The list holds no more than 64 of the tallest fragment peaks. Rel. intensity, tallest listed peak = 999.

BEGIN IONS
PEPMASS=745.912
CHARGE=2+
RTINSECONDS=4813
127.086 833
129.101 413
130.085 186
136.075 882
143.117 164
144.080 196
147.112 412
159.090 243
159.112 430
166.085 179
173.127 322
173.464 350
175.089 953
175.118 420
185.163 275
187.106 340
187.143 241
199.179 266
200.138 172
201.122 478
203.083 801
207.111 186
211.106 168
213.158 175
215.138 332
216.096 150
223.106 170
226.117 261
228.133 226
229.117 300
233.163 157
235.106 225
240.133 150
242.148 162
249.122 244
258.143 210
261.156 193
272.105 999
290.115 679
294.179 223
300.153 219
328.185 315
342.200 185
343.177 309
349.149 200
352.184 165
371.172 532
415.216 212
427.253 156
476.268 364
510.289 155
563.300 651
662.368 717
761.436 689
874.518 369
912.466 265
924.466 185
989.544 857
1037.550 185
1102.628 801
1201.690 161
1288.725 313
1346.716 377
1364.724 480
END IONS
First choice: AMSVLDLVVSSLEK
Confidence: very strong, 99%
Next best: -
Modified residues: none | Molecular formula: C65H115N15O22S | Bond coverage: 10 of 13
Ion assignments: y1 = 147.112 | y4 = 476.268 | y5 = 563.300 | y6 = 662.368 | y7 = 761.436 | y8 = 874.518 | y9 = 989.544 | y10 = 1102.628 | y11 = 1201.690 | y12 = 1288.725 | b2 = 203.083 | b3 = 290.115 | y1-H2O = 129.101 | y1-NH3 = 130.085 | y2-H2O = 258.143 | b3-H2O = 272.105 | b4-H2O = 371.172 | a2 = 175.089 | SV-CO internal = 159.112 | SL-CO internal = 173.127 | VL-CO internal = 185.163 | SV internal = 187.106 | SL internal = 201.122 | VL internal = 213.158 | LD internal = 229.117 | VLD internal = 328.185 | LDL internal = 342.200 | SVLD internal = 415.216 | DLVV internal = 427.253

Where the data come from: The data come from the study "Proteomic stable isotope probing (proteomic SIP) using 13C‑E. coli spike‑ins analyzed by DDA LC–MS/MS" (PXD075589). For digestion, trypsin was used. Note that the data were acquired on Orbitrap Fusion with HCD fragmentation.